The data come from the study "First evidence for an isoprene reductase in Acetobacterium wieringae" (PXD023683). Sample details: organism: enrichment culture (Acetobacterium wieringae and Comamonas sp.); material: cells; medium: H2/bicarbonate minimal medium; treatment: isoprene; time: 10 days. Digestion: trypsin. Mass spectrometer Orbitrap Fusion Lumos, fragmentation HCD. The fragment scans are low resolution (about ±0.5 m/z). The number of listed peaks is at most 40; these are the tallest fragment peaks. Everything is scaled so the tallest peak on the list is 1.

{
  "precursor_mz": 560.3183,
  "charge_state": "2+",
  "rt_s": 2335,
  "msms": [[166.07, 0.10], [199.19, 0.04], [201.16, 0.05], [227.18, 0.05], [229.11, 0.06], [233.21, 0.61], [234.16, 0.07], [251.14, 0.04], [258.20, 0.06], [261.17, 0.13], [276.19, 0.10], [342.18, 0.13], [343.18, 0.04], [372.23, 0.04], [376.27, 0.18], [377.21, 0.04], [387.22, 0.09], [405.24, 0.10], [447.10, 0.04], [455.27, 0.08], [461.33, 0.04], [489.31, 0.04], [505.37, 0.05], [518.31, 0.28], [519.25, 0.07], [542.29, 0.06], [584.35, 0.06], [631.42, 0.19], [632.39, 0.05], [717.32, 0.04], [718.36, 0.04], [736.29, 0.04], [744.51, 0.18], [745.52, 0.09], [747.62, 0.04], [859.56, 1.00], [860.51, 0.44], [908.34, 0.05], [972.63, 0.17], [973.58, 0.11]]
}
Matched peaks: 233.21: a2, 258.20: y2-H2O, 261.17: b2, 276.19: y2, 376.27: b3, 377.21: b3 13C, 387.22: y3-H2O, 405.24: y3, 461.33: a4, 489.31: b4, 518.31: y4, 519.25: y4 13C, 584.35: b5-H2O, 631.42: y5, 632.39: y5 13C, 744.51: y6, 745.52: y6 13C, 859.56: y7, 860.51: y7 13C, 972.63: y8, 973.58: b8
Top candidate: FLDLILEEK
Confidence: confident
Modified residues: none
Precursor error: -0.2 ppm
Share of listed intensity explained: 79%
Precursor neutral mass: 1118.622 Da
Order taken from the database: none